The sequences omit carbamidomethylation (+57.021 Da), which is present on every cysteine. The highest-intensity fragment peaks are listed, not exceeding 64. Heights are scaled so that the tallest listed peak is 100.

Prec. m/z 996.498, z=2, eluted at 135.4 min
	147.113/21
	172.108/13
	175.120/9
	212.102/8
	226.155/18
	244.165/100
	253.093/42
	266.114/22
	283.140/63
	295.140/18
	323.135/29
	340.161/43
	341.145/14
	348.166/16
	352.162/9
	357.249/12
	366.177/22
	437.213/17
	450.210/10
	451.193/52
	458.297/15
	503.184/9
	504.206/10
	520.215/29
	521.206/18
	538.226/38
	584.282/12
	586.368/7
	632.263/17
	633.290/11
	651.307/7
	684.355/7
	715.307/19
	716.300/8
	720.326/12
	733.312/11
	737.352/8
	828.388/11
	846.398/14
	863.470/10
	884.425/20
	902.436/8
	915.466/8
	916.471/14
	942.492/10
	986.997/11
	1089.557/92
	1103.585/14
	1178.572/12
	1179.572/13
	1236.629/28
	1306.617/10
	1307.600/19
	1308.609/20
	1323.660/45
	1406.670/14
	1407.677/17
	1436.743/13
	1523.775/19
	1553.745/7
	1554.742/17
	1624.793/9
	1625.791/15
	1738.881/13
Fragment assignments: 147.113 y1, 244.165 y2, 357.249 y3, 458.297 y4, 863.470 y7, 1089.557 y9, 1236.629 y10, 1323.660 y11, 1436.743 y12, 1523.775 y13, 283.140 b3, 340.161 b4, 902.436 b9, 226.155 y2-H2O, 266.114 b3-NH3, 323.135 b4-NH3, 450.210 b5-H2O, 451.193 b5-NH3, 538.226 b6-NH3, 651.307 b7-NH3, 737.352 b8-H2O, 884.425 b9-H2O, 986.997 p-H2O^2, 212.102 GPG internal, 341.145 PEN internal, 504.206 PENY internal, 632.263 PENYQ internal, 733.312 PENYQT internal
Peptide: QGPGQSLSFPENYQTLPK isolated at M+1
Certainty: strong, 90%
Alternative assignments: -
Modifications: none; Bond coverage: 12 of 17; Source protein: Pleckstrin homology domain-containing family A member 7 (PLEKHA7, Q6IQ23); Residues: 458-475; Protein's organism: Homo sapiens; Precursor neutral mass: 1990.981 Da (M+1 peak)

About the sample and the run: The sample was taken from Homo sapiens. Sample conditions: material: cell line; strain: OVCAR5. For digestion, trypsin was used. These are HCD spectra.